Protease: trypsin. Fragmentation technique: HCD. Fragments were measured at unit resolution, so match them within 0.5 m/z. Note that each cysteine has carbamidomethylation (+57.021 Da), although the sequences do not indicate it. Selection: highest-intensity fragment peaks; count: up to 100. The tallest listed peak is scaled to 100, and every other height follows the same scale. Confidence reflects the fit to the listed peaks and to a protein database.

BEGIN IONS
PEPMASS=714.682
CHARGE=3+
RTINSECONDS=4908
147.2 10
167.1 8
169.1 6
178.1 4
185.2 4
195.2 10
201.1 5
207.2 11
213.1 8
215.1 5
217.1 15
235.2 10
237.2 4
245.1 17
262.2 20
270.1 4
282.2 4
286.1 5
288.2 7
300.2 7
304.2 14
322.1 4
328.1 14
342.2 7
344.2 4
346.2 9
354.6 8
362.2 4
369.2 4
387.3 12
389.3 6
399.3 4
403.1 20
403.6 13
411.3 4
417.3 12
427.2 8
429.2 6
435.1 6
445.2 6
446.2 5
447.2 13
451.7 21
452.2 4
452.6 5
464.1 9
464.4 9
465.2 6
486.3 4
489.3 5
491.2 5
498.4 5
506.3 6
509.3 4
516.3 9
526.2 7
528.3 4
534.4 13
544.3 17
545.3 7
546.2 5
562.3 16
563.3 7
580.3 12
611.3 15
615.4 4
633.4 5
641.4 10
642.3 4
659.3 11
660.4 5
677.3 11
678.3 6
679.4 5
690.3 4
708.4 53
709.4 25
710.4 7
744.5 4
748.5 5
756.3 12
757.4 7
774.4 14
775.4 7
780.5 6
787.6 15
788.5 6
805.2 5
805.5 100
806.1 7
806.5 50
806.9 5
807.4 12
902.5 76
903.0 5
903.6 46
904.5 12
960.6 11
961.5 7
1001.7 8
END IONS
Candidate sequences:
- FSSLVVDETYVPPPFSDDK: 99%
Formula: C99H144N20O33; Theoretical neutral mass: 2141.0205 Da; Precursor neutral mass: 2141.024 Da; Specificity: one end was not made by the enzyme
Assigned peaks: y1 (147.2); y2 (262.2); y4 (464.4); y5 (611.3); y6 (708.4); y7 (805.5); y8 (902.5); y8^2 (451.7); y9 (1001.7); b2 (235.2); b5 (534.4); b7 (748.5); y6-18 (690.3); b2-18 (217.1); b3-18 (304.2); b4-18 (417.3); b5-18 (516.3); b6-18 (615.4); b9-18 (960.6); a2 (207.2); y6 isotope (709.4); b9-18 isotope (961.5)